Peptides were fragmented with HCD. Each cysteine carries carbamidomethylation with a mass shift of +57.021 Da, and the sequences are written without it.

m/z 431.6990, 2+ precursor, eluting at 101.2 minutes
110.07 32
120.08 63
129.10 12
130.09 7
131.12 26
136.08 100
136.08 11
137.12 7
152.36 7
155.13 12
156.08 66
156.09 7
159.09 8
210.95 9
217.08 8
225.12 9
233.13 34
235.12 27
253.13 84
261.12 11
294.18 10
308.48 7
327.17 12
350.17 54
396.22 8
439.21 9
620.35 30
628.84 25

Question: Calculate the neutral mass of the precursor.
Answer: 861.383 Da, from (m/z − 1.00728) × 2.

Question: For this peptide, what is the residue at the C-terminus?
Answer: H = histidine.

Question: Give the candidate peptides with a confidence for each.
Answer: YPYWPH (98%)

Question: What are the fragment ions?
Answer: {"y(1)": 156.08, "y(2)": 253.13, "y(3)": 439.21, "y(5)(2+)": 350.17, "b(2)": 261.12, "y(2)-18": 235.12, "a(2)": 233.13, "Imm-H": 110.07, "Imm-Y": 136.08, "Imm-W": 159.09}